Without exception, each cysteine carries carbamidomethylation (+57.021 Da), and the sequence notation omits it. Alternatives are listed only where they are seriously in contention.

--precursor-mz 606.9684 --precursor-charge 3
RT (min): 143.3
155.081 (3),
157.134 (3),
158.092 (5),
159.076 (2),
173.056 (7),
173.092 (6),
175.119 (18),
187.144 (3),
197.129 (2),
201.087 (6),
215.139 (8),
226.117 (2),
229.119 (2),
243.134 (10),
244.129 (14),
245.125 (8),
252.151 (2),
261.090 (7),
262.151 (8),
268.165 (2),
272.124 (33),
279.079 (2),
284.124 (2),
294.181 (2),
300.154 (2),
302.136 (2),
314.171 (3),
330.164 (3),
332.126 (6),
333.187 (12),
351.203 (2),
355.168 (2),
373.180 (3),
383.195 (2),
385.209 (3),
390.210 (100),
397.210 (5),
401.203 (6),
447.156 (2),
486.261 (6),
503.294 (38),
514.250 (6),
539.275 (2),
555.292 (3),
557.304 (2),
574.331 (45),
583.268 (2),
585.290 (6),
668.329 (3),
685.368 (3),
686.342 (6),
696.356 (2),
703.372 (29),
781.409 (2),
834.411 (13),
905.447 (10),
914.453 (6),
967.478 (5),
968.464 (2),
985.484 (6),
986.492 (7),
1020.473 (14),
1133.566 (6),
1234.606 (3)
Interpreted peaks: 175.12 = y1 +R | 262.15 = y2 +S | 333.19 = y3 +A | 390.21 = y4 +G | 503.29 = y5 +L | 252.15 = y5++ | 574.33 = y6 +A | 703.37 = y7 +E | 834.41 = y8 +M | 905.45 = y9 +A | 1020.47 = y10 +D | 1133.57 = y11 +L | 1234.61 = y12 +T | 173.06 = b2 +DG | 272.12 = b3 +V | 385.21 = b4 +L | 514.25 = b5 +E | 585.29 = b6 +A | 686.34 = b7 +T | 914.45 = b9 +LD | 985.48 = b10 +A | 158.09 = y1-NH3 | 245.13 = y2-NH3 | 373.18 = y4-NH3 | 486.26 = y5-NH3 | 557.30 = y6-NH3 | 685.37 = y7-H2O | 668.33 = b7-H2O | 781.41 = b8-H2O | 967.48 = b10-H2O | 244.13 = a3 | 155.08 = internal AT-H2O | 159.08 = internal AS | 173.09 = internal AT | 187.14 = internal TL-CO | 197.13 = internal TL-H2O | 201.09 = internal EA | 215.14 = internal TL | 229.12 = internal LD | 243.13 = internal LE | 261.09 = internal ME | 284.12 = internal EAT-H2O | 300.15 = internal LDA | 302.14 = internal EAT | 314.17 = internal LEA | 330.16 = internal TLD | 332.13 = internal AME | 401.20 = internal ATLD | 447.16 = internal DAME | 986.49 = b10 M+1
Possible peptides:
1) DGVLEATLDAMEALGASR, probability 99%
Mods: none
Formula: C75H127N21O29S
Precursor mass error: +0.2 ppm
Share of listed intensity explained: 94%
Backbone bonds with an ion: 16 of 17
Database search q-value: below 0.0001
Source protein: Purine nucleoside phosphorylase (SPO0906, Q5LUZ6)
Order not shown by the fragments: D1-G2

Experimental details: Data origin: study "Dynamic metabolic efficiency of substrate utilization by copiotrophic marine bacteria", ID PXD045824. Species listed for the study: Alteromonas macleodii and Ruegeria pomeroyi DSS-3. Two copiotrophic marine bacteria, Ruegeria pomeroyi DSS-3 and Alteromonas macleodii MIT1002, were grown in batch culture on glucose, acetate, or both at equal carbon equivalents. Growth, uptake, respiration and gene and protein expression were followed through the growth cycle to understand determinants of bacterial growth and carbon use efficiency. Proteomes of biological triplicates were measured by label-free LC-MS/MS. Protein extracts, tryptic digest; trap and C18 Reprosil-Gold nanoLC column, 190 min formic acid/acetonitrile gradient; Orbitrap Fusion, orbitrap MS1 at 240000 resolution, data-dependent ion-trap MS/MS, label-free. Sample conditions: strain: DSS-3; material: cells; medium: acetate. Enzyme used for proteolysis: trypsin. What were the spectra measured on? Orbitrap Fusion.